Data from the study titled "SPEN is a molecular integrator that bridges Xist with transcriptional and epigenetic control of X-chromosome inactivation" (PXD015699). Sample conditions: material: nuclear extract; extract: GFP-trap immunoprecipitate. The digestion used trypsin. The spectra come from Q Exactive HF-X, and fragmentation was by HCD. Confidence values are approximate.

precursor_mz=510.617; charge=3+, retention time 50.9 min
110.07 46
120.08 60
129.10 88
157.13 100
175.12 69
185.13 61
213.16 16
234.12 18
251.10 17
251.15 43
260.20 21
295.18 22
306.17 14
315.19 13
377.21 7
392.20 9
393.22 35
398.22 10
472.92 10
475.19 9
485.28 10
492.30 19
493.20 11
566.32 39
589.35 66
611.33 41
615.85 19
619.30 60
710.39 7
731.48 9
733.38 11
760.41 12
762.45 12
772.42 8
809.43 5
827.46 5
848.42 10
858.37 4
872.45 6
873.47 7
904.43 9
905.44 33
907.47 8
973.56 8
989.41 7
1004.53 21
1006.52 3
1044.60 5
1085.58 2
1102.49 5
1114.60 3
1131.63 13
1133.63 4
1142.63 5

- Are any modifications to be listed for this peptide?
  Nope.

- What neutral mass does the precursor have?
  The expression (m/z − 1.00728) × 3 evaluates to 1528.829 Da.

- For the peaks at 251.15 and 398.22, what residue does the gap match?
  That is a gap of 147.07, so it matches phenylalanine (F) (residue mass 147.07).

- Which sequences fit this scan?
  1) LHFKPFGNPVFAR (secure, 99%)

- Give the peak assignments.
  y1 (175.12), y3 (393.22), y4 (492.30), y5 (589.35), y5^2 (295.18), y7 (760.41), y8 (907.47), y9 (1004.53), y12^3 (472.92), b2 (251.15), b3 (398.22), b7 (827.46), b6-NH3^2 (377.21), immonium H (110.07), immonium F (120.08)